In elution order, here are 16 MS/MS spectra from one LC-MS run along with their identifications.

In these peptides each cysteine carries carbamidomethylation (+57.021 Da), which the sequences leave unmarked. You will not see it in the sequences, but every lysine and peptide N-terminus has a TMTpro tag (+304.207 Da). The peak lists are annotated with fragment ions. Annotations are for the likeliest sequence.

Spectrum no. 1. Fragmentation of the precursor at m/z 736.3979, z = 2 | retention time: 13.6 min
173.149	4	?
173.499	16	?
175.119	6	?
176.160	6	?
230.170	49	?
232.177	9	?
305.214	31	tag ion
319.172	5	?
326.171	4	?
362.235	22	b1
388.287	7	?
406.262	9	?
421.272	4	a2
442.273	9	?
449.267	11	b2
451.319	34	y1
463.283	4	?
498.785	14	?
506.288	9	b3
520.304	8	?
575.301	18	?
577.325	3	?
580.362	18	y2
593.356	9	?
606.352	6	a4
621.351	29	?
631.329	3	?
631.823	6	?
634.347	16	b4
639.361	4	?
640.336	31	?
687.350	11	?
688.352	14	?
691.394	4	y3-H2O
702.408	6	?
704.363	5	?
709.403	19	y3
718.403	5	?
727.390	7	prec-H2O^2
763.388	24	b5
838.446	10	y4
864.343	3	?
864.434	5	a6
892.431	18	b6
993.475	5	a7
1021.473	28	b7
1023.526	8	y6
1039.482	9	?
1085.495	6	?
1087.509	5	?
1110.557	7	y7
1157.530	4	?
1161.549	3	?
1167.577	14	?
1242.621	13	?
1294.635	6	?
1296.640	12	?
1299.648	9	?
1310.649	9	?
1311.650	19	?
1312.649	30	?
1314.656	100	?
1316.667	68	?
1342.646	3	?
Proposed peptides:
- GSGQEEEK: 99%

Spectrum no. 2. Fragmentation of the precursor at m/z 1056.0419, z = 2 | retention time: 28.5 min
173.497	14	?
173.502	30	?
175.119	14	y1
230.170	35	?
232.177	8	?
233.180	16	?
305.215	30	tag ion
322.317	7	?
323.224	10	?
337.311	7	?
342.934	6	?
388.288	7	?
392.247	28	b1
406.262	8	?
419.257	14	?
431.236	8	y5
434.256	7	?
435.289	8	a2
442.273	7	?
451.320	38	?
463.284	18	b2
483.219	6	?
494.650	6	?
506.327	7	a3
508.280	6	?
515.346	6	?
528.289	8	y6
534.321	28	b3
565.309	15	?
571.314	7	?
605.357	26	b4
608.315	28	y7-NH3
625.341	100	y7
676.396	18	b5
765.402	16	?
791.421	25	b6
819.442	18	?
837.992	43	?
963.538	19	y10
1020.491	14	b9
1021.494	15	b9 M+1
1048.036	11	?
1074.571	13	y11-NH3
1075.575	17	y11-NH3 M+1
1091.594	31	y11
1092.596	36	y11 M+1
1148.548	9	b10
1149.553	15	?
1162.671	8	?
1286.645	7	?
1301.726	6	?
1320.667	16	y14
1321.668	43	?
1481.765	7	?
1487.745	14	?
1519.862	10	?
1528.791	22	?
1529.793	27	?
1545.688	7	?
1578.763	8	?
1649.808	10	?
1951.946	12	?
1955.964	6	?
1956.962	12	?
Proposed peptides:
- SAAAADGGDQPLQPPGAAGR: 99%

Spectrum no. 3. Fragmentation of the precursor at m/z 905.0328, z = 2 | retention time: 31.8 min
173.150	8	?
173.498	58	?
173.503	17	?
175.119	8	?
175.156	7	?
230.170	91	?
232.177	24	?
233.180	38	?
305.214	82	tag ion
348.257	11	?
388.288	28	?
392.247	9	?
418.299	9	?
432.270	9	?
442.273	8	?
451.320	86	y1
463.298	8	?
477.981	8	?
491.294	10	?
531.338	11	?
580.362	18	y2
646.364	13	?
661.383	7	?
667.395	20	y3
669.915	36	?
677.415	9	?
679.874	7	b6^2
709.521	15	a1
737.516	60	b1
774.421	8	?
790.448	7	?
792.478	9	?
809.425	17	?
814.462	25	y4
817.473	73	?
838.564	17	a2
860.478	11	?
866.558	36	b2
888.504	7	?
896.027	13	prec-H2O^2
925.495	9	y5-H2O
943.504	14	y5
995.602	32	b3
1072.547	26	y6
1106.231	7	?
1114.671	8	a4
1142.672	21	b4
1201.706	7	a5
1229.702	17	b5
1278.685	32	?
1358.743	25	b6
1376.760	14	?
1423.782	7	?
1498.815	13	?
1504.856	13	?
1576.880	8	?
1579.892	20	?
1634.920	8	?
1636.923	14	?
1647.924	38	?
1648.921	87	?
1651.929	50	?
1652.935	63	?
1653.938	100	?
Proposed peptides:
- KEEFSEK: 99%

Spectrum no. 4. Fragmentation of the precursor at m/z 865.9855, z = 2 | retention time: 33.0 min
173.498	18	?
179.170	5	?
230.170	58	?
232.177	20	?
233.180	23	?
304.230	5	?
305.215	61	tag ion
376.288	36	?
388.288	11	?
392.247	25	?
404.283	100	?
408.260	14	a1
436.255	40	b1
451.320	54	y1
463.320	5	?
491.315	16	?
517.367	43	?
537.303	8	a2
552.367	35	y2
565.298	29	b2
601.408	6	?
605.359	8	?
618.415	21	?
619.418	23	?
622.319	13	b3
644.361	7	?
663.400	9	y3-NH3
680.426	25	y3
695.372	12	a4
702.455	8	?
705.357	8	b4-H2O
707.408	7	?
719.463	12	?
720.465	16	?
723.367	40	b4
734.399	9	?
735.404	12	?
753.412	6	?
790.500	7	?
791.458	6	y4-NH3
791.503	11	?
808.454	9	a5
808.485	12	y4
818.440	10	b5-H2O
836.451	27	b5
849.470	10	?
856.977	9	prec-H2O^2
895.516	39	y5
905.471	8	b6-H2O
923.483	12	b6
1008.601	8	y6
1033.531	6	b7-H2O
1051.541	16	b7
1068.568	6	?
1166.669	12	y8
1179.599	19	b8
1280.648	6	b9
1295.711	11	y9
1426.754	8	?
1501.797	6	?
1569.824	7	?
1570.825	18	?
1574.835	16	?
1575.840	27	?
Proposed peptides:
- MEGTISQQTK: 99%

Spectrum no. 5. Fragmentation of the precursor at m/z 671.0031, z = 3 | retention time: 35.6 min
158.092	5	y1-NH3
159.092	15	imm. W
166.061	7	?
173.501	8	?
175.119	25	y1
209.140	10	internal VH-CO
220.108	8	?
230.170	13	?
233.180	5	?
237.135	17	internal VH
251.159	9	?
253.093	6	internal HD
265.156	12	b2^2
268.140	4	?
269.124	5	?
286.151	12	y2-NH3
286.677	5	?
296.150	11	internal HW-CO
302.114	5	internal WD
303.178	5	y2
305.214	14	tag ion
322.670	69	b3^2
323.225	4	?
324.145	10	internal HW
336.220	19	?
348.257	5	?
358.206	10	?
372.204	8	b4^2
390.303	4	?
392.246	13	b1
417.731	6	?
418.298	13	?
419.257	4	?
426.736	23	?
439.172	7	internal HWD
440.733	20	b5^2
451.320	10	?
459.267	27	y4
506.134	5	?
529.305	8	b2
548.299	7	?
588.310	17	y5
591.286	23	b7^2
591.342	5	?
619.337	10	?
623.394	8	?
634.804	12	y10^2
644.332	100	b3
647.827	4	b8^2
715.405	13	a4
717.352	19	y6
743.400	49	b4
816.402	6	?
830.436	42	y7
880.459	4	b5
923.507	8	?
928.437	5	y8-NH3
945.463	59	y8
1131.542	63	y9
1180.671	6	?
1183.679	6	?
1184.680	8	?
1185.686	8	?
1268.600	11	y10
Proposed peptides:
- SHDVHWDIEEGVQR: 99%

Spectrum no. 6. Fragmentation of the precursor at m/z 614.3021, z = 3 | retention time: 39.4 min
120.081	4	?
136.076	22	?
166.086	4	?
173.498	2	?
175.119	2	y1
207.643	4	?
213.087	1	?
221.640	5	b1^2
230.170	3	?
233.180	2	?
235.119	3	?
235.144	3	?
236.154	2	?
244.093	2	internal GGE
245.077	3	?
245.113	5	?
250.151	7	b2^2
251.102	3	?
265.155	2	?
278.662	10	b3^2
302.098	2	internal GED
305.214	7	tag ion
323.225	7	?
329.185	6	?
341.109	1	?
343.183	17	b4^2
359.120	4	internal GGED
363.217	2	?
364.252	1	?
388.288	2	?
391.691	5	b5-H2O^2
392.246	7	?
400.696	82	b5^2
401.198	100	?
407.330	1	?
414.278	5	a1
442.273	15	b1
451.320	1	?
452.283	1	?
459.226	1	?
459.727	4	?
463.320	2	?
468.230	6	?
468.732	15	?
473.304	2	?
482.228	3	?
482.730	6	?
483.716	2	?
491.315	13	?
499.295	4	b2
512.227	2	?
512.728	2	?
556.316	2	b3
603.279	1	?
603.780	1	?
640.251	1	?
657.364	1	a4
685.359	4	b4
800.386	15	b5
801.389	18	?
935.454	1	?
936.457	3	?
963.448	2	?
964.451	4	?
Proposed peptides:
- HGGEDGRSSSGTPHR: 90%

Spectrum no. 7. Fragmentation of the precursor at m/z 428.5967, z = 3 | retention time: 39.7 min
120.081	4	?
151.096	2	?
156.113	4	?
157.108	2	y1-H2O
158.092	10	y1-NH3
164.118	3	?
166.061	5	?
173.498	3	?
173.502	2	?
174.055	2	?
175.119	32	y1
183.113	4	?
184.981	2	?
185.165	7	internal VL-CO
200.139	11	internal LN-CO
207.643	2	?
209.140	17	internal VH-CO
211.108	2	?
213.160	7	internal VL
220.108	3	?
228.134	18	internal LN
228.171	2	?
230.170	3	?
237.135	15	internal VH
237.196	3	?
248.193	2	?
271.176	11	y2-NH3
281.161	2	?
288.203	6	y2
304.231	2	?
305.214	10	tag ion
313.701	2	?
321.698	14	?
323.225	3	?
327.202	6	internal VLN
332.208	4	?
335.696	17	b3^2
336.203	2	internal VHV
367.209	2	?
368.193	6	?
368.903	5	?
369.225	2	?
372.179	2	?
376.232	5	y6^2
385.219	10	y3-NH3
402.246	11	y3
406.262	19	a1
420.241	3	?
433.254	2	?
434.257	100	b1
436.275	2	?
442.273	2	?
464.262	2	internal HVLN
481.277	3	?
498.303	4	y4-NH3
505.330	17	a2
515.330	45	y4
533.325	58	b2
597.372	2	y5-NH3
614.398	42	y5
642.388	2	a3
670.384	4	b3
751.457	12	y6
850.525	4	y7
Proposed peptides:
- EVHVLNLR: 99%

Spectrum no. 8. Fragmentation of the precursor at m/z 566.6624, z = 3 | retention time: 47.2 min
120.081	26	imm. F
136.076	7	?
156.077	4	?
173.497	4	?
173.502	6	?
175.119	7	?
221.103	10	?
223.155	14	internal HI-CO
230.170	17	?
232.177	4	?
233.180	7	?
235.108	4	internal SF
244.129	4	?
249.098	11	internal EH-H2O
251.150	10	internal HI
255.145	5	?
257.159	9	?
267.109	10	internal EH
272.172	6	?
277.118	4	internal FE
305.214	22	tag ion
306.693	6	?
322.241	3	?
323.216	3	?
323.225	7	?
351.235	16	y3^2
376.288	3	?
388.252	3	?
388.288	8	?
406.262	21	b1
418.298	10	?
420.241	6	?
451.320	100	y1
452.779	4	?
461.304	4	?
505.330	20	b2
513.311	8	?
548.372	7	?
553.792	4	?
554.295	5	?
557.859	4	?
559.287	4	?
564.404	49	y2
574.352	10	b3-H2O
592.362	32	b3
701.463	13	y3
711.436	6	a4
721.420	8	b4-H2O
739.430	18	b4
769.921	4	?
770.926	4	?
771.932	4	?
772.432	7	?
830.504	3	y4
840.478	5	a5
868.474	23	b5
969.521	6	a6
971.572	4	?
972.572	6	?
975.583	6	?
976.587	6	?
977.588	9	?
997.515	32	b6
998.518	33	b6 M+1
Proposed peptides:
- TVSFEEHIK: 99%

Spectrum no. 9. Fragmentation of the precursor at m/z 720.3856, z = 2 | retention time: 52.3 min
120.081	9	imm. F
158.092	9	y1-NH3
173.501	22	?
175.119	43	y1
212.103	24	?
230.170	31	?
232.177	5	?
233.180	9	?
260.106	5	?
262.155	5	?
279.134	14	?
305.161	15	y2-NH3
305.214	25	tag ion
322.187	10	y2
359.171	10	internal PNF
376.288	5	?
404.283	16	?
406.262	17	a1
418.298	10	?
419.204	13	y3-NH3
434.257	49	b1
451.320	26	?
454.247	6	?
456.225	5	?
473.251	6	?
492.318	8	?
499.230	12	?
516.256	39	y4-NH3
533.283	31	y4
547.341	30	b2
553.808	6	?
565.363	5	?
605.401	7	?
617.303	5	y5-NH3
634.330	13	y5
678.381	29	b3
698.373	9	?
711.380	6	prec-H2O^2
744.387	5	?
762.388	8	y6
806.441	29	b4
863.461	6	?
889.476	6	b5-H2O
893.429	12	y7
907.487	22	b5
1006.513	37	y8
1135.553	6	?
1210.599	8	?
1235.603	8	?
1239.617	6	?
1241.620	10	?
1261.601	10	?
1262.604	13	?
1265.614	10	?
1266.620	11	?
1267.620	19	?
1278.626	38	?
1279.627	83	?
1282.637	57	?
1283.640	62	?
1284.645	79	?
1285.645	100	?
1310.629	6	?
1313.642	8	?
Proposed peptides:
- ELMQTPNFR: 99%

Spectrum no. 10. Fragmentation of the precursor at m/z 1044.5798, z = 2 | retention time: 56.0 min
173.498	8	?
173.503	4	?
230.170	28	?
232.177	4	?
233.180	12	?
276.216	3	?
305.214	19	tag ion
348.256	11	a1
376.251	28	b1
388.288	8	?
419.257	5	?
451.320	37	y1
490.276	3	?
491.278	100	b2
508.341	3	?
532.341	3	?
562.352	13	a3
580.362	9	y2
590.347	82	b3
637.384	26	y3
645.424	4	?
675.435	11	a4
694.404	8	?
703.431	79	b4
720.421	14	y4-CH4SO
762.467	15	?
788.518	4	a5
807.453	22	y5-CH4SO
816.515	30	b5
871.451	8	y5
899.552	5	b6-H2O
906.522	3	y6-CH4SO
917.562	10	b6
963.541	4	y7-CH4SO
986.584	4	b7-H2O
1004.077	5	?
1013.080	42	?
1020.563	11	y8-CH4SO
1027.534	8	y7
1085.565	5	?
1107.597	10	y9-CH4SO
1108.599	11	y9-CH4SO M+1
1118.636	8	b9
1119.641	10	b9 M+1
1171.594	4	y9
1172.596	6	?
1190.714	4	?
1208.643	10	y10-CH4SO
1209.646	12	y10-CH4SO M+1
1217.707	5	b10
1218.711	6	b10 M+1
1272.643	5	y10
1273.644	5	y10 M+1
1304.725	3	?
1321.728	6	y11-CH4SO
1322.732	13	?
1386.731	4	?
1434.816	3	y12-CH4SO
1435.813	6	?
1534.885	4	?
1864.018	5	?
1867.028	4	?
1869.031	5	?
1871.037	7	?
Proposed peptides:
- ADVIITSGGVSM[+15.9949]GEK: 99%

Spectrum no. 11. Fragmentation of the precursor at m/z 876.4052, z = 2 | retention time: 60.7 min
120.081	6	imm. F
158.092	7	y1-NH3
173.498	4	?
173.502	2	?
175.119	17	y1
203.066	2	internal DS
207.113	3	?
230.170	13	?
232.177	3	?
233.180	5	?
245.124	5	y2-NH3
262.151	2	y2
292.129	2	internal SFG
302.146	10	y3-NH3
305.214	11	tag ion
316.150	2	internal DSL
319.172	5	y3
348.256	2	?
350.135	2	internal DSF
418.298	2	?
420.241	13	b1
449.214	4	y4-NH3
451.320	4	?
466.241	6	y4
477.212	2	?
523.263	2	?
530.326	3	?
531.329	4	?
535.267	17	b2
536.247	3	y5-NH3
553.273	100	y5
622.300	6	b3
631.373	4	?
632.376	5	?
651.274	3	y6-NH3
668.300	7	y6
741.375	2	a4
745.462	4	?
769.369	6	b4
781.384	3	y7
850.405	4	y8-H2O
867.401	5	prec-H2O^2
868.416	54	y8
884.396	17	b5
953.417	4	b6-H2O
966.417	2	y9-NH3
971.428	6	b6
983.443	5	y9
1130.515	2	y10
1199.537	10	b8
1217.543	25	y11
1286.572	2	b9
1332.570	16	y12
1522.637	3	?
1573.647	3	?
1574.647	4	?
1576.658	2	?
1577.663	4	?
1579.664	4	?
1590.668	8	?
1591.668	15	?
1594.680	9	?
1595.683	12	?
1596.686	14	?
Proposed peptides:
- DDSFDSLDSFGSR: 99%

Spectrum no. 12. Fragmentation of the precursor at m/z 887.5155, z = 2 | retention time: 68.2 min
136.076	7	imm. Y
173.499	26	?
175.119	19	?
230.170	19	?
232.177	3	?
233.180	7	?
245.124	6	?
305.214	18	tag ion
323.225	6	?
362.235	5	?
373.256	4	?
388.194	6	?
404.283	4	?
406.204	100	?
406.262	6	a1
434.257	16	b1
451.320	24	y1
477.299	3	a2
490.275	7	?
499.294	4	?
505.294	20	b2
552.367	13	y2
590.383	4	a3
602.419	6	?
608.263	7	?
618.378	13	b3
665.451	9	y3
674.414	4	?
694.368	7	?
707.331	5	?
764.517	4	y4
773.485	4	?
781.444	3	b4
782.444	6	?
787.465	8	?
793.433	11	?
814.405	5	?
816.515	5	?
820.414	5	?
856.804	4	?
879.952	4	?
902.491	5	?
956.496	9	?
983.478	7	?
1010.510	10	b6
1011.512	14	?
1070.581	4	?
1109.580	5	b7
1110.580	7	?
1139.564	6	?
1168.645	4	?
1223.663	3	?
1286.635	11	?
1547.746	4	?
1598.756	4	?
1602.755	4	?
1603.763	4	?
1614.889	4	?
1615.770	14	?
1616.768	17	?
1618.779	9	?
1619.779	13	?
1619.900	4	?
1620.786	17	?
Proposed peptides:
- EAIYNDVLTK: 99%

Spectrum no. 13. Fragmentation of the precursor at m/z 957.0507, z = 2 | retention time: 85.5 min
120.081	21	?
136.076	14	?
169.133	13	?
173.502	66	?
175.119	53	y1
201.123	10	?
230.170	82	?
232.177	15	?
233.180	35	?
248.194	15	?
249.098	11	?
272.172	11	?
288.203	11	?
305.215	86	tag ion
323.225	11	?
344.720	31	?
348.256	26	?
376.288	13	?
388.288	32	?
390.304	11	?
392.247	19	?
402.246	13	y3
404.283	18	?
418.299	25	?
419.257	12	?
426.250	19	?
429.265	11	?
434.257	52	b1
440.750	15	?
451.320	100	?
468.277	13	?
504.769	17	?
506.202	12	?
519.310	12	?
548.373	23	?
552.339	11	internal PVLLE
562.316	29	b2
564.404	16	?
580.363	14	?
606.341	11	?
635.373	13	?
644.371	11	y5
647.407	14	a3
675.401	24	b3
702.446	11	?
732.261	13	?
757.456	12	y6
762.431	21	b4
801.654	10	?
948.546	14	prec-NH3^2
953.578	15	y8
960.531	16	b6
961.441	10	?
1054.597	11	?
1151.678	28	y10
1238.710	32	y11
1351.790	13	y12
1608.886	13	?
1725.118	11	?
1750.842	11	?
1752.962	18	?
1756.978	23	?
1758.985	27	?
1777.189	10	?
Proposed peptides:
- EQLSPTPVLLEINR: 98%

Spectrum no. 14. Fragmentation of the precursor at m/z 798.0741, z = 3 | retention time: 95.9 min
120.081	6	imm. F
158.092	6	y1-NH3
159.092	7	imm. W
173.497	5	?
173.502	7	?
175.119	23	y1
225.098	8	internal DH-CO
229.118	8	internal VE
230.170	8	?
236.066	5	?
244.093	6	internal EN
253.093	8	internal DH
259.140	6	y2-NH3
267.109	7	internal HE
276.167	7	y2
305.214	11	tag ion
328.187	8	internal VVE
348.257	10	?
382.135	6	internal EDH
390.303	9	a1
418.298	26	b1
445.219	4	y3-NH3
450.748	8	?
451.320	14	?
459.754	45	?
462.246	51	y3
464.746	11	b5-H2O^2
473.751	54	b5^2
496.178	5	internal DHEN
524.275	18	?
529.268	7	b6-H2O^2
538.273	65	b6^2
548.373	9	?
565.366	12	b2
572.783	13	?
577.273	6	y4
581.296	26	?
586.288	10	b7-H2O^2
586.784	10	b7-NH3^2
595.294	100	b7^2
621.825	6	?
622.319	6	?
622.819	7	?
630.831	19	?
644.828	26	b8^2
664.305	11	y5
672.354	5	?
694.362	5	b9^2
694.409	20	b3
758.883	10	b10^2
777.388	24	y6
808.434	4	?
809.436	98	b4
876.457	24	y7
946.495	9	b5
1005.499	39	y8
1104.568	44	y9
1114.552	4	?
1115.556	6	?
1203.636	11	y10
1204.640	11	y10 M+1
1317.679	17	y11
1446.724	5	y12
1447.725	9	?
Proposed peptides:
- IFEDHENVVEVLSDWTR: 99%

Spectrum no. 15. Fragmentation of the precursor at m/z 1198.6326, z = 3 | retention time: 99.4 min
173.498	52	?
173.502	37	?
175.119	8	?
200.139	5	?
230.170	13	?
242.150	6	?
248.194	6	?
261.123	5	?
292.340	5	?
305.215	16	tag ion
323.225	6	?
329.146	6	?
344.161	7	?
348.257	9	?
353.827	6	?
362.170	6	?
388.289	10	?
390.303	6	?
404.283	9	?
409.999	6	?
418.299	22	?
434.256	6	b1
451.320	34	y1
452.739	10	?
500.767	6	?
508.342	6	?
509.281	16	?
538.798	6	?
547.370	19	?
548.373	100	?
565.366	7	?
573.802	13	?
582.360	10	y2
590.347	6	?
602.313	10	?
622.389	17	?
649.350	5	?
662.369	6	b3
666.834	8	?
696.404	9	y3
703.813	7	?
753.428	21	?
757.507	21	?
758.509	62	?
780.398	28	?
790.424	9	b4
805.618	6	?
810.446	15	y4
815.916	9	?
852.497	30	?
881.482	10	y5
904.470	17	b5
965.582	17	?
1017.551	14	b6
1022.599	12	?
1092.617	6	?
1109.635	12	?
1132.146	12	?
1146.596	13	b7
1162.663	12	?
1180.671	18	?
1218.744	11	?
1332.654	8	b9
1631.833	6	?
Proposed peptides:
- EVEQNLEGEQVAALSSGLIQEALANNMK: 90%

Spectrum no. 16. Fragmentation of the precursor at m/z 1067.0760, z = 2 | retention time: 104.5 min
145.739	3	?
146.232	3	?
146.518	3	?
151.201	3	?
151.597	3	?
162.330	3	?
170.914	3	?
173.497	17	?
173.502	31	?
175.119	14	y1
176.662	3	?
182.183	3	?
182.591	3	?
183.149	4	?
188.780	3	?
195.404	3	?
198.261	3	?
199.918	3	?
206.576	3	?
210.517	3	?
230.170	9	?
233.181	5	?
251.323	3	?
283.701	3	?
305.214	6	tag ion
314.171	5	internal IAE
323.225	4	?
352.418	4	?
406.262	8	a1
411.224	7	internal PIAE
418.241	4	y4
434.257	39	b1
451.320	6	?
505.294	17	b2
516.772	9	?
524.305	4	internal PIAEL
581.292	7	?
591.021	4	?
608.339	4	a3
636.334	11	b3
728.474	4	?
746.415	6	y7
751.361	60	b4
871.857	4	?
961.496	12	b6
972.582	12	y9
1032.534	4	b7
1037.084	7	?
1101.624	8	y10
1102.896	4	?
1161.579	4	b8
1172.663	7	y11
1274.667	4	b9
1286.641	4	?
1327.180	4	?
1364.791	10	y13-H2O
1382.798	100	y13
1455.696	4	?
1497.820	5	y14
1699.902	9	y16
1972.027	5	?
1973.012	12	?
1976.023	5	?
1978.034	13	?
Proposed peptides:
- EAMDPIAELLSQLSGVR: 99%

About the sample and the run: organism=Rattus norvegicus. Sample details: material: whole brain. Digest: trypsin. Instrument used: Orbitrap Fusion. Fragmentation used: HCD.